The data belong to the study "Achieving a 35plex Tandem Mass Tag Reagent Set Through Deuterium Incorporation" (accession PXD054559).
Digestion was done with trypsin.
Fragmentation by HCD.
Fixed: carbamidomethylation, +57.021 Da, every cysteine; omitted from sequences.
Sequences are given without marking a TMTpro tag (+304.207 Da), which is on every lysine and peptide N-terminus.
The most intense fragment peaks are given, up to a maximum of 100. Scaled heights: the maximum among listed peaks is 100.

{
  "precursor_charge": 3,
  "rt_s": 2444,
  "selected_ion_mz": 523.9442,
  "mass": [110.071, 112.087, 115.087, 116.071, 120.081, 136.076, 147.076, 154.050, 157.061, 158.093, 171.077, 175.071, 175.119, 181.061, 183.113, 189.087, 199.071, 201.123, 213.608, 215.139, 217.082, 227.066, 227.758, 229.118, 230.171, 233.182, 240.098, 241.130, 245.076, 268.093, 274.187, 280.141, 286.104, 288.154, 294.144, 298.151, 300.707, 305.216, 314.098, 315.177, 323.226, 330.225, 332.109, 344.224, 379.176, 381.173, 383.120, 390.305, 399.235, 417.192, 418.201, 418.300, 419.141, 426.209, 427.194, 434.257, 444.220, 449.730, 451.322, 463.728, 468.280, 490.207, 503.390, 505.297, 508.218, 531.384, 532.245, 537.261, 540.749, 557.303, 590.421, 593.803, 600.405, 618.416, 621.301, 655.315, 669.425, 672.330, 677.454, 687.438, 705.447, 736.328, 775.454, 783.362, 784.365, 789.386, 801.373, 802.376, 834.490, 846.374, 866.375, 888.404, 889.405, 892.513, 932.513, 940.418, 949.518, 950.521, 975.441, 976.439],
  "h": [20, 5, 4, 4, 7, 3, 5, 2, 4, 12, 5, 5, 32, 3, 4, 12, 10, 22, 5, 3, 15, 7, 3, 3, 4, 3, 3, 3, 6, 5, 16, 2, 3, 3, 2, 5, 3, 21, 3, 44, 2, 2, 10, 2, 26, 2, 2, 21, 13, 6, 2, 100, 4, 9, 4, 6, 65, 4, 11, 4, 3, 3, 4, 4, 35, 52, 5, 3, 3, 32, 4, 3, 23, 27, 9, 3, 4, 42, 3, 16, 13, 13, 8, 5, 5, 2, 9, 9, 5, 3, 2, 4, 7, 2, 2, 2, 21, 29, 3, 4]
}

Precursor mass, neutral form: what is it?
Taking the proton mass 1.00728 off the m/z and then multiplying by 3 gives 1568.811 Da.

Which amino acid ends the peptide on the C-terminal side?
The residue is arginine (R).

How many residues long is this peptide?
A total of 11 residues.

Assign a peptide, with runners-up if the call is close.
1. LLSSEDIEGM(+15.99)R | near certain

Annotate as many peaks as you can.
- imm(R-NH3), 112.087
- y1-NH3, 158.093
- y1, 175.119
- LSS internal, 288.154
- whole tag, 305.216
- SED-H2O internal, 314.098
- y3-CH4SO, 315.177
- SED internal, 332.109
- y3, 379.176
- a1, 390.305
- b1, 418.300
- SSED internal, 419.141
- y4-CH4SO, 444.220
- y4-H2O, 490.207
- a2, 503.390
- y4, 508.218
- b2, 531.384
- y5-CH4SO, 557.303
- a3, 590.421
- b3-H2O, 600.405
- b3, 618.416
- y5, 621.301
- y6-CH4SO, 672.330
- a4, 677.454
- b4-H2O, 687.438
- b4, 705.447
- y6, 736.328
- y7-CH4SO, 801.373
- b5, 834.490
- y8-CH4SO, 888.404
- b6, 949.518
- y9-CH4SO, 975.441

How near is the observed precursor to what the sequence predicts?
The error is +4.3 ppm relative to the theoretical m/z of 523.9420.

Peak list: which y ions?
y1, y3, y4, y5 and y6.

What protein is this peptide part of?
Methionine aminopeptidase 1 (METAP1, P53582), residues 130 to 140.